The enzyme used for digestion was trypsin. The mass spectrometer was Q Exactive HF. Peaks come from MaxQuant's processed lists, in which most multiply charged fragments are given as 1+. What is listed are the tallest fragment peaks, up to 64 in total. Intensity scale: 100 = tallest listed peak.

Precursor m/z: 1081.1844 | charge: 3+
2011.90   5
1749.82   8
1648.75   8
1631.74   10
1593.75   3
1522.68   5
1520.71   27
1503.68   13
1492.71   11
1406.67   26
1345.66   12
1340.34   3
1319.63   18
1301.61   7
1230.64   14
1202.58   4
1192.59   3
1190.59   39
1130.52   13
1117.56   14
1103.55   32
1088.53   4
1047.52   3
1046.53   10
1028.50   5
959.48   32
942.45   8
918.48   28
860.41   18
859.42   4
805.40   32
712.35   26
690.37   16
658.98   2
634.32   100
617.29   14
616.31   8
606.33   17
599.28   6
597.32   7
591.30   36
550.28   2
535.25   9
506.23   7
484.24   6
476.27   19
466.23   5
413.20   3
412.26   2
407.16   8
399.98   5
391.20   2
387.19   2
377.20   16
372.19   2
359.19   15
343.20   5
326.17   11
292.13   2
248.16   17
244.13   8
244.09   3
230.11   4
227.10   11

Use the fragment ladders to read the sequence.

The neutral mass is 3240.531 Da for the 3+ precursor at m/z 1081.1844.

For the y series, read from the C-terminus and start from water plus a proton (19.018):
y2 248.16: +229.14 = a gap consistent with K + T
y3 377.20: +129.04 = E
y4 476.27: +99.07 = V
y5 591.30: +115.03 = D
y6 690.37: +99.07 = V
y7 805.40: +115.03 = D
y8 918.48: +113.08 = L/I
y10 1103.55: +185.07 = a gap consistent with A + N, or G + Q
y11 1190.59: +87.04 = S
y12 1319.63: +129.04 = E
y13 1406.67: +87.04 = S
y14 1520.71: +114.04 = N
y16 1749.82: +229.11 = a gap consistent with Q + T
y18 2011.90: +262.08 = a gap consistent with D + F, or D + M(+15.99), or M + M
Whole peptide (MH+) minus the last y ion: 1229.64 = a stretch that the mass alone does not identify

b-ion ladder, read starting at the N-terminus, from a single proton (1.007):
b2 244.13: +243.12 = a gap consistent with D + K, or R + S
b3 372.19: +128.06 = Q
b4 535.25: +163.06 = Y
b5 634.32: +99.07 = V
b7 860.41: +226.09 = a gap consistent with E + P
b8 959.48: +99.07 = V
b10 1117.56: +158.08 = a gap consistent with A + S, or G + T
b11 1230.64: +113.08 = L/I
b12 1345.66: +115.02 = D
b13 1492.71: +147.05 = F
b14 1593.75: +101.04 = T

Across the two ladders, b 1593.75 to the complement of y 1520.71: 128.09 = Q

From these steps alone: {243.12}QYV{226.09}V{158.08}LDFTQNSES{185.07}LDVDVE{229.14}. L = Leu or Ile.

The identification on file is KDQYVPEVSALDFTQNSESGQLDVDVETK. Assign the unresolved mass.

Gap 243.12 -> KD (243.122)
Gap 226.09 -> PE (226.095)
Gap 158.08 -> SA (158.069)
Gap 185.07 -> GQ (185.080)
Gap 229.14 -> TK (229.143)
Total: 3240.531 Da calculated, 3240.531 Da from the precursor.

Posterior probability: 0.99
Assigned peaks: 227.10 b_2-NH3; 230.11 internal TQ; 244.09 internal DQ; 244.13 b_2; 248.16 y_2; 292.13 internal QY; 326.17 internal VPE; 359.19 y_3-H2O; 372.19 b_3; 377.20 y_3; 387.19 internal EVSA; 391.20 internal QYV; 407.16 internal DQY; 413.20 internal PEVS; 476.27 y_4; 484.24 internal PEVSA; 506.23 internal DQYV; 535.25 b_4; 550.28 b_10-H2O²⁺; 591.30 y_5; 597.32 internal PEVSAL; 606.33 a_5; 616.31 b_5-H2O; 617.29 b_5-NH3; 634.32 b_5; 690.37 y_6; 805.40 y_7; 860.41 b_7; 918.48 y_8; 942.45 b_8-NH3; 959.48 b_8; 1028.50 b_9-H2O; 1046.53 b_9; 1103.55 y_10; 1117.56 b_10; 1190.59 y_11; 1230.64 b_11; 1301.61 y_12-H2O; 1319.63 y_12; 1345.66 b_12; 1406.67 y_13; 1492.71 b_13; 1503.68 y_14-NH3; 1520.71 y_14; 1593.75 b_14; 1631.74 y_15-NH3; 1648.75 y_15; 1749.82 y_16; 2011.90 y_18